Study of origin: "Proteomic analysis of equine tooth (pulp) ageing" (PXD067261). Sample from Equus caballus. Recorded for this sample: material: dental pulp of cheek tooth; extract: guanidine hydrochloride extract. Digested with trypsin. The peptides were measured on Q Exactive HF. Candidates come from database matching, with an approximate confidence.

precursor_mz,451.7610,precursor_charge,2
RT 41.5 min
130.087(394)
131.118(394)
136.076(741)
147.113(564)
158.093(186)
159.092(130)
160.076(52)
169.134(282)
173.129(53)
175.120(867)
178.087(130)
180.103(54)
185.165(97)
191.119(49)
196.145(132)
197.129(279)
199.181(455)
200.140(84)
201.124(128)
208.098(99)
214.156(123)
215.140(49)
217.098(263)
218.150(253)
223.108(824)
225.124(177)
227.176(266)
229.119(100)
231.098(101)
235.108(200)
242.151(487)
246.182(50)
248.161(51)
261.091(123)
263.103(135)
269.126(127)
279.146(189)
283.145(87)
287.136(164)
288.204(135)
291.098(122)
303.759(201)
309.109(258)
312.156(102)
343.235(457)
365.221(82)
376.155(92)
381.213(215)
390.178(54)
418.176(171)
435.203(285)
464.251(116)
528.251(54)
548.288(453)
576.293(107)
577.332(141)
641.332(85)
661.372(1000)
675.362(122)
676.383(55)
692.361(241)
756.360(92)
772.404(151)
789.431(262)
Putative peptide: IQLIMER
Confidence: near certain, 98%
Close rivals: -
Modified residues: none; Calculated monoisotopic mass: 901.5055 Da; Error: +2.1 ppm; Cleavages seen: 5 of 6; Neutral mass: 901.507 Da
Fragment ions: y1-NH3+ 158.09 | y1+ 175.12 | a2+ 214.16 | b2-NH3+ 225.12 | b2+ 242.15 | y2-NH3+ 287.14 | y3-NH3+ 418.18 | y3+ 435.20 | y4+ 548.29 | y5+ 661.37 | y6-NH3+ 772.40 | y6+ 789.43